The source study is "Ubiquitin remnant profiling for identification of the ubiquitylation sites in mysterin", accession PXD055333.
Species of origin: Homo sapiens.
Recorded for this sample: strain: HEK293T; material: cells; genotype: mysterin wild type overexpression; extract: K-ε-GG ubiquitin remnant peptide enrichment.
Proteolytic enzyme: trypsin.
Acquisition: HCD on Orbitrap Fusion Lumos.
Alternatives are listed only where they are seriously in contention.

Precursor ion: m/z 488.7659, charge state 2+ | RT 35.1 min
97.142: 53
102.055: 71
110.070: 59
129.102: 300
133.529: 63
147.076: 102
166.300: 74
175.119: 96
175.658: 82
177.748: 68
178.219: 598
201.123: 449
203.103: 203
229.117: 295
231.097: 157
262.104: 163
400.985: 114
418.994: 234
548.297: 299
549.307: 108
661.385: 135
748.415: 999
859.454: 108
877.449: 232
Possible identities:
* VESIMK(gg)R	high, 99%
Modified residues: a diglycine remnant of ubiquitin on K6
Formula: C40H73N13O13S
Calculated monoisotopic mass: 975.5172 Da
Precursor error: +0.1 ppm
Explained intensity: 53%
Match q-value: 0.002
Taxon: Homo sapiens
Measured neutral mass: 975.517 Da
Order taken from the database: M5-K6
Labelled peaks: 102.06 = imm E, 175.12 = y1, 201.12 = a2, 229.12 = b2, 548.30 = y3, 661.39 = y4, 748.42 = y5, 859.45 = y6-H2O, 877.45 = y6